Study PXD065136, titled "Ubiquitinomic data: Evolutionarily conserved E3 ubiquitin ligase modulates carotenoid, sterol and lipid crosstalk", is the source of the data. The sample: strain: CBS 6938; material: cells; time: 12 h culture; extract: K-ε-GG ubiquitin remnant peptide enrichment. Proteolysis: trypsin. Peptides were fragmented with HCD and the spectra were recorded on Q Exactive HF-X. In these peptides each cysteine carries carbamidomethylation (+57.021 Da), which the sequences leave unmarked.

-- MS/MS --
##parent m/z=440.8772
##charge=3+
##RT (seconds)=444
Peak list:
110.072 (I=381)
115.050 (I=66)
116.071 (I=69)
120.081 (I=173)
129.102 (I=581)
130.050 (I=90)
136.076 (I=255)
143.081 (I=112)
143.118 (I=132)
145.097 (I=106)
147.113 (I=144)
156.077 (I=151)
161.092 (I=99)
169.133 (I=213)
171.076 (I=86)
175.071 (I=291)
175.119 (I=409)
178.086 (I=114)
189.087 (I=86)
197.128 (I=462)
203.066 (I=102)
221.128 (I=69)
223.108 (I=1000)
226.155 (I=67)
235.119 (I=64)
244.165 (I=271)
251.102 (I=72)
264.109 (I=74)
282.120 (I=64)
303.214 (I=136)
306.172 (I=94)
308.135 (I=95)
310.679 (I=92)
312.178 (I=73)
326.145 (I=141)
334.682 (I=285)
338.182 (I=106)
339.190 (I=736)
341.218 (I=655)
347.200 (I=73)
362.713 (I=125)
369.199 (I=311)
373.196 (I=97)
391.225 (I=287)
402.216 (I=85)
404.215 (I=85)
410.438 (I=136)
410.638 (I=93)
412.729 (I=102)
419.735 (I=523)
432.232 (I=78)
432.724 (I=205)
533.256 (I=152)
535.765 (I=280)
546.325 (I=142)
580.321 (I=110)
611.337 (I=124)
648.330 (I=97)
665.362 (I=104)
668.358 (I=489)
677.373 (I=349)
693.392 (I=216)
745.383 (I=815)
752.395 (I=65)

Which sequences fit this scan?
- SYSTHPSEEKR | 99%

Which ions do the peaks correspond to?
- 223.108: a2
- 745.383: y6
- 175.119: y1
- 110.072: imm. H
- 535.765: y9++
- 136.076: imm. Y
- 432.724: y7-H2O++
- 326.145: int. STH
- 303.214: y2
- 373.196: y6++
- 648.330: y5
- 308.135: int. STH-H2O
- 251.102: b2

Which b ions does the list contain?
b2.

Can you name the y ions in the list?
y1, y2, y5, y6 and y9.

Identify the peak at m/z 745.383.
That's y6 at m/z 745.383, in other words the last 6 residues (PSEEKR), charge 1+.